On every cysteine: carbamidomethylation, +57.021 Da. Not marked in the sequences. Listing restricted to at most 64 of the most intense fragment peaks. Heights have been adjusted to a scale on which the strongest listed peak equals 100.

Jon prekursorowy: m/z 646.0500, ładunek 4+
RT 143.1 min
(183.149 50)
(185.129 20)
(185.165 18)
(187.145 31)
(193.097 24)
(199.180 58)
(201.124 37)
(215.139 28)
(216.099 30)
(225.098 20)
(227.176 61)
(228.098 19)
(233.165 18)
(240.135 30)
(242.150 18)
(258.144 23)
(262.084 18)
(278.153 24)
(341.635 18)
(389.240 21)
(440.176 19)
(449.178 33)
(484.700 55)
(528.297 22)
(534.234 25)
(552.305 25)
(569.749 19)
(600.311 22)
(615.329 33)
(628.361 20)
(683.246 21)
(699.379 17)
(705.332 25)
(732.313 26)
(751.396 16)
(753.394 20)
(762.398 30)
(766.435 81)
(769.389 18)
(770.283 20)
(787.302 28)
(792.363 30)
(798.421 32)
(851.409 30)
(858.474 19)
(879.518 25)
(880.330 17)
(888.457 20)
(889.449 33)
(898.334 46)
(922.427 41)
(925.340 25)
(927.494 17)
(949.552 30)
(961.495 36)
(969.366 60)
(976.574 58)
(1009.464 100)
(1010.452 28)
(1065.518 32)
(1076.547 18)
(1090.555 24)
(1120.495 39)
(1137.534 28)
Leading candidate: QTMSHDSQAVASSLQSCFSHLMK isolated at M+1 (confidence 0.90)
Theoretical neutral mass: 2579.1567 Da; Bonds covered: 8 of 22; Precursor neutral mass: 2580.171 Da (M+1 peak)
Fragment matches: y2 +MK = 278.153, y4 +HL = 528.297, y5 +S = 615.329, y6 +F = 762.398, y7 +C = 922.427, y8 +S = 1009.464, y9 +Q = 1137.534, b7 = 787.302, y9-NH3 = 1120.495, b6-NH3 = 683.246, b6-H2O 2+ = 341.635, b7-NH3 = 770.283, b8-NH3 = 898.334, b8-H2O 2+ = 449.178, b9-NH3 = 969.366, b9-H2O 2+ = 484.700, b10-H2O 2+ = 534.234, b11-H2O 2+ = 569.749, internal VAS-H2O = 240.135, internal AVA = 242.150, internal VAS = 258.144

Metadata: Origin (species): Homo sapiens. Experimental condition: material: colon mucosa biopsy (sigmoid); clinical group: healthy control; method: nanoLC C18, Q Exactive Plus, positive DDA, label-free. Digestion: trypsin. Ion dissociation was performed by HCD.